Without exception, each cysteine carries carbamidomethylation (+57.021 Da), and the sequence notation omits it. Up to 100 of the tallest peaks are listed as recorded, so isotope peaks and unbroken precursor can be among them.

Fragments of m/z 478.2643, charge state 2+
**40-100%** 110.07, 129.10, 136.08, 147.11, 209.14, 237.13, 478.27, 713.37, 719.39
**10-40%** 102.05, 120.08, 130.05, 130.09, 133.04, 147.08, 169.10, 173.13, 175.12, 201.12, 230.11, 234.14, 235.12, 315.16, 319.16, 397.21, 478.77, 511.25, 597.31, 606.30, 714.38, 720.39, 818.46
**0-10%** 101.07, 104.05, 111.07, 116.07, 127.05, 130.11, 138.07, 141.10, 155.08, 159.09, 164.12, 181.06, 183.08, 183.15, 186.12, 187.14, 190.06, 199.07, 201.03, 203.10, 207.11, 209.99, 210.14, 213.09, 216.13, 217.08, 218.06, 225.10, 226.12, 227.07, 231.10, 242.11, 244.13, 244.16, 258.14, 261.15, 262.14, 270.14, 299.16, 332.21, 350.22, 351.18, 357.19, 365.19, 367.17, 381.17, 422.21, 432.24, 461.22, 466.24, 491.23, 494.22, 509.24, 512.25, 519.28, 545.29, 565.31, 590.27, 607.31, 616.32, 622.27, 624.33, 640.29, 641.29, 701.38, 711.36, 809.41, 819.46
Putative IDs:
1. HVLSSLGDK, 0.99
PTMs: none; Molecular formula: C41H70N12O14; Monoisotopic mass: 954.5134 Da; Precursor mass error: +0.6 ppm; Matched intensity: 43%; Bonds covered: 8 of 8; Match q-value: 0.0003; Protein match: Myosin-2 essential light chain-like (LOC116291126, A0A6P8HN67); Location: 109-117; Neutral mass: 954.514 Da; Residues the ladder does not order: none
Annotated peaks:
110.07,imm H
129.10,y1-18
209.14,a2
719.39,y7
147.11,y1
237.13,b2
130.09,y1-17
818.46,y8
319.16,y3
720.39,y7+i
606.30,y6
258.14,int SLG
332.21,b3-18
262.14,y2
350.22,b3
519.28,y5
819.46,y8+i
210.14,a2+i
432.24,y4
244.13,y2-18
130.11,y1-18+i
809.41,b8
111.07,imm H+i
607.31,y6+i
701.38,y7-18

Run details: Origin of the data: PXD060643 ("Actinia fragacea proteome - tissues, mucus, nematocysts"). Species: Actinia fragacea. Conditions of this sample: extract: SDT buffer protein extract, trypsin digest. The protein sample was treated with trypsin for digestion. The instrument in this experiment was Q Exactive HF.